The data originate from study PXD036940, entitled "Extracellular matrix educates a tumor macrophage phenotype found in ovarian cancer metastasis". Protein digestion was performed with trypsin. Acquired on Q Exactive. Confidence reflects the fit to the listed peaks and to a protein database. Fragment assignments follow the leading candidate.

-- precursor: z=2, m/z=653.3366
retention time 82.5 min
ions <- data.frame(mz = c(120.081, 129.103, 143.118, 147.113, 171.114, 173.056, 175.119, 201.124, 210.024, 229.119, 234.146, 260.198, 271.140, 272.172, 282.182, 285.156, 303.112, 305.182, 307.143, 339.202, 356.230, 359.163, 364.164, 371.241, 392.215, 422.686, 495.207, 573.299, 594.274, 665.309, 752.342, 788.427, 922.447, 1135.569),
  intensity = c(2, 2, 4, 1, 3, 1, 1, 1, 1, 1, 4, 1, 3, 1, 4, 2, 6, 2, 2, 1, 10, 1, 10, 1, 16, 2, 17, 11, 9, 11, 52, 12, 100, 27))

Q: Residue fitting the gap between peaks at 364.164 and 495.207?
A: Difference 131.043, in line with methionine (M) (residue mass 131.040).

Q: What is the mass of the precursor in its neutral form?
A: Using (m/z − 1.00728) × 2, the mass is 1304.659 Da.

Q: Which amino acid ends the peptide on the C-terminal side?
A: Lysine (K)

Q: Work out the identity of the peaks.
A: 922.45 is y9; 752.34 is y7; 1135.57 is y12; 495.21 is y4; 665.31 is y6; 364.16 is y3; 594.27 is y5; 143.12 is a2; 271.14 is int(GGVG); 171.11 is b2; 129.10 is y1-18; 285.16 is b4; 307.14 is y2; 147.11 is y1; 201.12 is int(LS)

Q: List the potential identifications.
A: GLGGVGLSAVMGC(+57.02)K
P(correct): 99%

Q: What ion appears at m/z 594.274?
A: Peak m/z 594.274 -> y5: the last 5 residues (VMGCK), charge 1+.

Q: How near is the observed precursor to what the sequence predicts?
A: The m/z should be 653.3363 in theory, so the error is +0.4 ppm.

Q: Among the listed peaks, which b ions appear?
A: b2 and b4.

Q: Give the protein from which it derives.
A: All-trans-retinol dehydrogenase [NAD(+)] ADH4 (ADH4, P08319), residues 205 to 218 (not unique: other genes encoding it, 1).